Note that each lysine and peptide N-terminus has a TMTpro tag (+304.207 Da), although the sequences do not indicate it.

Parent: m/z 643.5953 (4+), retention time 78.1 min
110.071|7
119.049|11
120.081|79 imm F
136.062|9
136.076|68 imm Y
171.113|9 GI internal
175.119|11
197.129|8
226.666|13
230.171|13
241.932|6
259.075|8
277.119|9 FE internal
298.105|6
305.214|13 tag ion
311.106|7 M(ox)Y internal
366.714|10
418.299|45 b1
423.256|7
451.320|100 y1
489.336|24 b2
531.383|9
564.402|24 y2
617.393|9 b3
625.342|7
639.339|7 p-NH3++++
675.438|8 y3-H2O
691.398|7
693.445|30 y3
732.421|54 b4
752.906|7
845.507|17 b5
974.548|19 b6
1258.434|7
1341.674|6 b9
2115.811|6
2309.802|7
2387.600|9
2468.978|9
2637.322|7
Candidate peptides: {"IAQDLEM(ox)YGINYFEIK": "very high"}
Precursor error: -2.6 ppm; Matched intensity: 74%; Backbone bonds with an ion: 10 of 15; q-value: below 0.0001; Source protein: Ezrin (EZR, P15311); Protein positions: 194-209; Organism: Homo sapiens; Observed mass: 2570.352 Da

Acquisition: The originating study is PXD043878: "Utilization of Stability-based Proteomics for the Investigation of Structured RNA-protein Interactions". The analysed material came from Homo sapiens. Proteins were subjected to digestion with trypsin. The measurements used Orbitrap Exploris 480 as the mass spectrometer and HCD for fragmentation.